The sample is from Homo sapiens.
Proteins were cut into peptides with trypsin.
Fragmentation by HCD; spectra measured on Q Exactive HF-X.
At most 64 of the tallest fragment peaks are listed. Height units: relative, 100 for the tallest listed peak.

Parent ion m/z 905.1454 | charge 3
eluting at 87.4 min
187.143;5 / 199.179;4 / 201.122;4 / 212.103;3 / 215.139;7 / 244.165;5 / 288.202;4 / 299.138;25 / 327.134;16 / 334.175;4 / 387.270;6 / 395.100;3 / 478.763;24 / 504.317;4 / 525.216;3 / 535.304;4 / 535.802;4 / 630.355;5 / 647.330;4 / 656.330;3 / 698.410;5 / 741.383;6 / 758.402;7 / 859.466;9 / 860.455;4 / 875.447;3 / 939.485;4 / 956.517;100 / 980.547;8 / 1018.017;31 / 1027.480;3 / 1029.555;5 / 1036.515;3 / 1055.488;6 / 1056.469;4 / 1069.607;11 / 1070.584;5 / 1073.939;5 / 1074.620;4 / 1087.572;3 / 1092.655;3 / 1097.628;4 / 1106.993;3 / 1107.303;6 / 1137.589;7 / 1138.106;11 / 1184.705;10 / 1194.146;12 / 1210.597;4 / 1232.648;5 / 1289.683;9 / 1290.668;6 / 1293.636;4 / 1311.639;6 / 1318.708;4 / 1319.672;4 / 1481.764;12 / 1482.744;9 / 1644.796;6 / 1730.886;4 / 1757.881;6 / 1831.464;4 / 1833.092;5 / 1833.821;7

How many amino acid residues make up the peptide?
It contains 23 residues.

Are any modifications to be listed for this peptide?
Negative.

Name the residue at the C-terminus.
The residue is arginine (R).

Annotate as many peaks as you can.
187.143  internal LT-CO
215.139  internal LT
288.202  y2
299.138  a2
327.134  b2
334.175  internal LGY
387.270  y3
478.763  y8^2+
535.304  y9^2+
535.802  y9^2+ isotope
630.355  y5
647.330  b11-H2O^2+
656.330  b11^2+
741.383  b13^2+
758.402  y6
859.466  y7
939.485  y8-NH3
956.517  y8
1029.555  y18^2+
1069.607  y9
1137.589  y20^2+
1194.146  y21^2+
1210.597  b10
1232.648  y10
1289.683  y11
1293.636  b11-H2O
1311.639  b11
1481.764  b13
1644.796  b14
1757.881  b15

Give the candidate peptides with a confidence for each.
YYLTDVDRIATLGYLPTQQDVLR
Posterior probability: 99%

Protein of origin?
Guanine nucleotide-binding protein subunit alpha-11 (GNA11, P29992), residues 159 to 181.

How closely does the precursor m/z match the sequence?
Theoretical m/z = 905.1447, thus error = +0.8 ppm.

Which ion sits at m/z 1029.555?
At m/z 1029.555: y18^2+, corresponding to the last 18 residues (VDRIATLGYLPTQQDVLR), charge 2+.

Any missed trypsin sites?
1 altogether: after R8.